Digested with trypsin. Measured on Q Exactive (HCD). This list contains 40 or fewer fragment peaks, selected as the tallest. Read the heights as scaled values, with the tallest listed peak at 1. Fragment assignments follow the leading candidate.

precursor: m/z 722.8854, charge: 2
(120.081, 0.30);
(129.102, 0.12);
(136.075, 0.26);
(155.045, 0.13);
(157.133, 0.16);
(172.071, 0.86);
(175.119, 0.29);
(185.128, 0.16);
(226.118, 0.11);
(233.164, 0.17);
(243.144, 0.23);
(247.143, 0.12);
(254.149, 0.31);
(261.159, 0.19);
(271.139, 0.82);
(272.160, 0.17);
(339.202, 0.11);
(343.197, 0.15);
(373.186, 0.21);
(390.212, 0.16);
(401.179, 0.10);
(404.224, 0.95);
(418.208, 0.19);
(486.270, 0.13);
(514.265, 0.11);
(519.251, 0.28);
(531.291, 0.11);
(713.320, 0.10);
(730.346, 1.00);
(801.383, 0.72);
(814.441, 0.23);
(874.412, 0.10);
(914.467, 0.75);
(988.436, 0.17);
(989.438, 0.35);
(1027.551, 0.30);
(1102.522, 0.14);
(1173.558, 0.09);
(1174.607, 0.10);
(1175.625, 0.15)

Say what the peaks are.
y7 = 730.346 | y4 = 404.224 | b2 = 172.071 | b3 = 271.139 | y9 = 914.467 | y8 = 801.383 | imm(F) = 120.081 | y10 = 1027.551 | y1 = 175.119 | y5 = 519.251 | a3 = 243.144 | internal-FI = 261.159 | b4 = 418.208 | internal-FI-28 = 233.164 | a4 = 390.212 | internal-LA-28 = 157.133 | internal-LA = 185.128 | b2-17 = 155.045 | internal-VF = 247.143 | b5 = 531.291 | b5-17 = 514.265 | b4-17 = 401.179 | y7-17 = 713.320

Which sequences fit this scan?
GNVFILAPNDGTAR
Chance of being right: 90%

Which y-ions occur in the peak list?
y1, y4, y5, y7, y8, y9 and y10.

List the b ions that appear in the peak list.
b2, b3, b4 and b5.

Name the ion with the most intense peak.
m/z: 730.346 | Ion: y7 | Description: the last 7 residues (PNDGTAR), charge 1+

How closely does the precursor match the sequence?
Using the theoretical m/z of 722.8808, one obtains an error of +6.4 ppm.